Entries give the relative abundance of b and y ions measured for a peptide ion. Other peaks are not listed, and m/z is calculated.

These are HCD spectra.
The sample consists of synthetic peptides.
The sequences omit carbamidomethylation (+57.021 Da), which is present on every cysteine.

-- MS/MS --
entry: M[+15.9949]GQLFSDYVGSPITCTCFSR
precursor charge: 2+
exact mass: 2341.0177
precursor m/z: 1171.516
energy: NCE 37
peak_mz 175.12 | intensity 0.23 | assignment y1+; peak_mz 205.06 | intensity 0.20 | assignment b2+; peak_mz 262.15 | intensity 0.08 | assignment y2+;
peak_mz 333.12 | intensity 0.98 | assignment b3+; peak_mz 409.22 | intensity 0.06 | assignment y3+; peak_mz 446.21 | intensity 0.15 | assignment b4+;
peak_mz 569.25 | intensity 0.14 | assignment y4+; peak_mz 593.28 | intensity 0.06 | assignment b5+; peak_mz 670.30 | intensity 0.16 | assignment y5+;
peak_mz 830.33 | intensity 0.09 | assignment y6+; peak_mz 931.38 | intensity 0.30 | assignment y7+; peak_mz 1141.51 | intensity 0.65 | assignment y9+;
peak_mz 1228.54 | intensity 0.23 | assignment y10+; peak_mz 1285.57 | intensity 1.00 | assignment y11+; peak_mz 1384.63 | intensity 0.42 | assignment y12+;
peak_mz 1547.70 | intensity 0.29 | assignment y13+; peak_mz 1662.73 | intensity 0.12 | assignment y14+; peak_mz 1749.76 | intensity 0.22 | assignment y15+;
peak_mz 1896.83 | intensity 0.10 | assignment y16+

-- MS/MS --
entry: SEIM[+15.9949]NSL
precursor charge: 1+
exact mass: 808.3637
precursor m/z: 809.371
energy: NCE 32
peak_mz 217.08 | intensity 0.72 | assignment b2+; peak_mz 219.13 | intensity 0.05 | assignment y2+; peak_mz 330.17 | intensity 1.00 | assignment b3+;
peak_mz 333.18 | intensity 0.11 | assignment y3+; peak_mz 477.20 | intensity 0.56 | assignment b4+; peak_mz 480.21 | intensity 0.42 | assignment y4+;
peak_mz 591.24 | intensity 0.09 | assignment b5+; peak_mz 593.30 | intensity 0.08 | assignment y5+; peak_mz 678.28 | intensity 0.15 | assignment b6+

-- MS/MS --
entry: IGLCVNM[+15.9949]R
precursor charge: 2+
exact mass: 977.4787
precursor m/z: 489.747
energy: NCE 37
peak_mz 171.11 | intensity 0.69 | assignment b2+; peak_mz 175.12 | intensity 0.34 | assignment y1+; peak_mz 284.20 | intensity 0.09 | assignment b3+;
peak_mz 322.15 | intensity 0.09 | assignment y2+; peak_mz 348.15 | intensity 0.22 | assignment y5++; peak_mz 436.20 | intensity 0.56 | assignment y3+;
peak_mz 535.27 | intensity 0.72 | assignment y4+; peak_mz 695.30 | intensity 1.00 | assignment y5+; peak_mz 808.38 | intensity 0.12 | assignment y6+;
peak_mz 865.40 | intensity 0.72 | assignment y7+

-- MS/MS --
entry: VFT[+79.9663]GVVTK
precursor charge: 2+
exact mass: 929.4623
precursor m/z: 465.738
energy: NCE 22
peak_mz 147.11 | intensity 0.22 | assignment y1+; peak_mz 247.14 | intensity 0.63 | assignment b2+; peak_mz 248.16 | intensity 0.17 | assignment y2+;
peak_mz 347.23 | intensity 0.19 | assignment y3+; peak_mz 416.20 | intensity 0.52 | assignment y7++; peak_mz 428.16 | intensity 0.17 | assignment b3+;
peak_mz 446.30 | intensity 0.08 | assignment y4+; peak_mz 503.32 | intensity 0.32 | assignment y5+; peak_mz 584.25 | intensity 0.12 | assignment b5+;
peak_mz 684.33 | intensity 1.00 | assignment y6+; peak_mz 831.40 | intensity 0.85 | assignment y7+

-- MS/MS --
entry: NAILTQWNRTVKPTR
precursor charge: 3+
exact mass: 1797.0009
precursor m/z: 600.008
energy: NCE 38
peak_mz 175.12 | intensity 0.15 | assignment y1+; peak_mz 186.09 | intensity 0.35 | assignment b2+; peak_mz 299.17 | intensity 0.23 | assignment b3+;
peak_mz 373.22 | intensity 0.12 | assignment y3+; peak_mz 486.29 | intensity 0.03 | assignment y8++; peak_mz 501.31 | intensity 0.05 | assignment y4+;
peak_mz 579.33 | intensity 0.11 | assignment y9++; peak_mz 600.38 | intensity 0.03 | assignment y5+; peak_mz 643.36 | intensity 0.15 | assignment y10++;
peak_mz 693.88 | intensity 0.60 | assignment y11++; peak_mz 701.43 | intensity 0.06 | assignment y6+; peak_mz 750.43 | intensity 1.00 | assignment y12++;
peak_mz 806.97 | intensity 0.48 | assignment y13++; peak_mz 812.45 | intensity 0.02 | assignment b14++; peak_mz 842.49 | intensity 0.07 | assignment y14++

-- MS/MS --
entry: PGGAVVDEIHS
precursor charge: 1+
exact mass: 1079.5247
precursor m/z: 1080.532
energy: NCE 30
peak_mz 243.11 | intensity 0.39 | assignment y2+; peak_mz 283.14 | intensity 0.52 | assignment b4+; peak_mz 382.21 | intensity 0.88 | assignment b5+;
peak_mz 481.28 | intensity 0.54 | assignment b6+; peak_mz 485.24 | intensity 0.16 | assignment y4+; peak_mz 596.30 | intensity 0.70 | assignment b7+;
peak_mz 600.26 | intensity 0.41 | assignment y5+; peak_mz 699.33 | intensity 0.31 | assignment y6+; peak_mz 725.35 | intensity 0.94 | assignment b8+;
peak_mz 838.43 | intensity 0.64 | assignment b9+; peak_mz 975.49 | intensity 1.00 | assignment b10+

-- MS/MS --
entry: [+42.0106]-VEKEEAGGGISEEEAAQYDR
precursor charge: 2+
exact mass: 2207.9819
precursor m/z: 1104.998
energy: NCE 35
peak_mz 175.12 | intensity 0.77 | assignment y1+; peak_mz 271.13 | intensity 0.10 | assignment b2+; peak_mz 290.15 | intensity 0.11 | assignment y2+;
peak_mz 399.22 | intensity 0.12 | assignment b3+; peak_mz 453.21 | intensity 0.26 | assignment y3+; peak_mz 528.27 | intensity 0.60 | assignment b4+;
peak_mz 581.27 | intensity 0.29 | assignment y4+; peak_mz 652.30 | intensity 0.34 | assignment y5+; peak_mz 657.31 | intensity 0.32 | assignment b5+;
peak_mz 723.34 | intensity 0.53 | assignment y6+; peak_mz 728.35 | intensity 0.09 | assignment b6+; peak_mz 852.38 | intensity 0.32 | assignment y7+;
peak_mz 969.94 | intensity 0.16 | assignment y18++; peak_mz 981.43 | intensity 0.36 | assignment y8+; peak_mz 1034.46 | intensity 0.12 | assignment y19++;
peak_mz 1110.47 | intensity 0.20 | assignment y9+; peak_mz 1197.50 | intensity 0.83 | assignment y10+; peak_mz 1310.59 | intensity 0.15 | assignment y11+;
peak_mz 1367.61 | intensity 0.28 | assignment y12+; peak_mz 1424.63 | intensity 0.35 | assignment y13+; peak_mz 1481.65 | intensity 1.00 | assignment y14+;
peak_mz 1552.69 | intensity 0.58 | assignment y15+; peak_mz 1681.73 | intensity 0.30 | assignment y16+; peak_mz 1810.77 | intensity 0.13 | assignment y17+

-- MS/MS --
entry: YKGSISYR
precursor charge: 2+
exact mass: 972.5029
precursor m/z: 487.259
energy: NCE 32
peak_mz 175.12 | intensity 0.07 | assignment y1+; peak_mz 292.17 | intensity 0.05 | assignment b2+; peak_mz 338.18 | intensity 0.01 | assignment y2+;
peak_mz 405.73 | intensity 0.19 | assignment y7++; peak_mz 425.21 | intensity 0.05 | assignment y3+; peak_mz 538.30 | intensity 0.04 | assignment y4+;
peak_mz 625.33 | intensity 0.08 | assignment y5+; peak_mz 682.35 | intensity 1.00 | assignment y6+; peak_mz 810.45 | intensity 0.06 | assignment y7+

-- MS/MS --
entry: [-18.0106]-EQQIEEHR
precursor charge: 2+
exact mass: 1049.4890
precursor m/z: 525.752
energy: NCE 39
peak_mz 175.12 | intensity 0.51 | assignment y1+; peak_mz 240.10 | intensity 0.67 | assignment b2+; peak_mz 312.18 | intensity 0.46 | assignment y2+;
peak_mz 342.18 | intensity 0.02 | assignment y5++; peak_mz 368.16 | intensity 0.61 | assignment b3+; peak_mz 441.22 | intensity 0.43 | assignment y3+;
peak_mz 481.24 | intensity 0.05 | assignment b4+; peak_mz 570.26 | intensity 1.00 | assignment y4+; peak_mz 683.35 | intensity 0.47 | assignment y5+;
peak_mz 811.41 | intensity 0.16 | assignment y6+

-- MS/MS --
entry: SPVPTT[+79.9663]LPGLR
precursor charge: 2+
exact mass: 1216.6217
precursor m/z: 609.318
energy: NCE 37
peak_mz 175.12 | intensity 0.21 | assignment y1+; peak_mz 185.09 | intensity 1.00 | assignment b2+; peak_mz 284.16 | intensity 0.25 | assignment b3+;
peak_mz 288.20 | intensity 0.03 | assignment y2+; peak_mz 345.22 | intensity 0.05 | assignment y3+; peak_mz 381.21 | intensity 0.04 | assignment b4+;
peak_mz 442.28 | intensity 0.93 | assignment y4+; peak_mz 467.74 | intensity 0.34 | assignment y8++; peak_mz 555.36 | intensity 0.38 | assignment y5+;
peak_mz 934.48 | intensity 0.24 | assignment y8+; peak_mz 1033.54 | intensity 0.04 | assignment y9+

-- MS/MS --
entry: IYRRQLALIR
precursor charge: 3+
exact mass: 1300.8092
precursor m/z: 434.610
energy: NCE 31
peak_mz 175.12 | intensity 0.19 | assignment y1+; peak_mz 288.20 | intensity 0.02 | assignment y2+; peak_mz 295.18 | intensity 0.03 | assignment b4++;
peak_mz 401.29 | intensity 0.03 | assignment y3+; peak_mz 435.29 | intensity 1.00 | assignment y7++; peak_mz 451.27 | intensity 0.02 | assignment b7++;
peak_mz 472.32 | intensity 0.04 | assignment y4+; peak_mz 507.81 | intensity 0.08 | assignment b8++; peak_mz 564.36 | intensity 0.05 | assignment b9++;
peak_mz 585.41 | intensity 0.03 | assignment y5+; peak_mz 713.47 | intensity 0.03 | assignment y6+